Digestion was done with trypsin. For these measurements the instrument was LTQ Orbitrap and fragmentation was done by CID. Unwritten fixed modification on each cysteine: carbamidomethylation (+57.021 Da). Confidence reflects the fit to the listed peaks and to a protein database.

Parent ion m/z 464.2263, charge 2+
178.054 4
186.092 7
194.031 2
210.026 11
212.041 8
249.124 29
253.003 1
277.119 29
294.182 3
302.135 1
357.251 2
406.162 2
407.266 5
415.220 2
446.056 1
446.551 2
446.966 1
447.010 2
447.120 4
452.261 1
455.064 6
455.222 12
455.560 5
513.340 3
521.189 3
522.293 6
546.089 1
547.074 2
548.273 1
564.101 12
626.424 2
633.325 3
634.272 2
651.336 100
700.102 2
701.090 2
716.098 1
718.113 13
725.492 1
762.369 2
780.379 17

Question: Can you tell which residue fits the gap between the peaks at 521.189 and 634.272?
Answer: The gap is 113.083, which matches leucine or isoleucine (L/I), residue mass 113.084.

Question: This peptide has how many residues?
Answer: It contains 7 residues.

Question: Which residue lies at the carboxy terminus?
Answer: That is lysine (K).

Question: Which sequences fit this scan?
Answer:
1) FEEDLFK - very high

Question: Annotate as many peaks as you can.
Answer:
249.124 a2
277.119 b2
294.182 y2
406.162 b3
407.266 y3
455.222 p-H2O++
521.189 b4
522.293 y4
633.325 y5-H2O
634.272 b5
651.336 y5
762.369 y6-H2O
780.379 y6

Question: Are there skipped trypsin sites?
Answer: Zero missed sites.